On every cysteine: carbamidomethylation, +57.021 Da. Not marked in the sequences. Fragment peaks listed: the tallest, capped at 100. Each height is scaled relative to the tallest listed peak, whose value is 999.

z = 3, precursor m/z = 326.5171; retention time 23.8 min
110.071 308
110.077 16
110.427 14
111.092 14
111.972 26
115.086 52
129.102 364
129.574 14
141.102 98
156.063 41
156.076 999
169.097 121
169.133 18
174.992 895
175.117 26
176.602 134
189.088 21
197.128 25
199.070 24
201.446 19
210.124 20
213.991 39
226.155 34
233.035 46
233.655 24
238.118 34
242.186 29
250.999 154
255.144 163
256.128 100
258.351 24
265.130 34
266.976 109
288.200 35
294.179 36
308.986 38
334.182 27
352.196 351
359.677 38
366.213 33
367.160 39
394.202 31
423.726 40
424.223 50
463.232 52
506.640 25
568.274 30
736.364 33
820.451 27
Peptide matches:
1. IKPASEPVH (strong, 95%)
Modifications: none; Monoisotopic mass: 976.5342 Da; Precursor mass error: -4.8 ppm; Explained intensity: 54%; Cleavages seen: 5 of 8; Protein match: tRNA (adenine(37)-N6)-methyltransferase (TRMO, Q9BU70); Residues: 420-428; Neutral mass: 976.529 Da
Annotation: imm H = 110.071 | PA-CO internal = 141.102 | y1 = 156.076 | PA internal = 169.097 | y3++ = 176.602 | b4-NH3++ = 197.128 | KP internal = 226.155 | PAS-H2O internal = 238.118 | b2 = 242.186 | y2 = 255.144 | PAS internal = 256.128 | y3 = 352.196 | y7-H2O++ = 359.677 | y8-H2O++ = 423.726 | y8-NH3++ = 424.223 | y4-H2O = 463.232 | y5 = 568.274 | y7 = 736.364

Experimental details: Sample source (organism): Homo sapiens. Frag. method: HCD.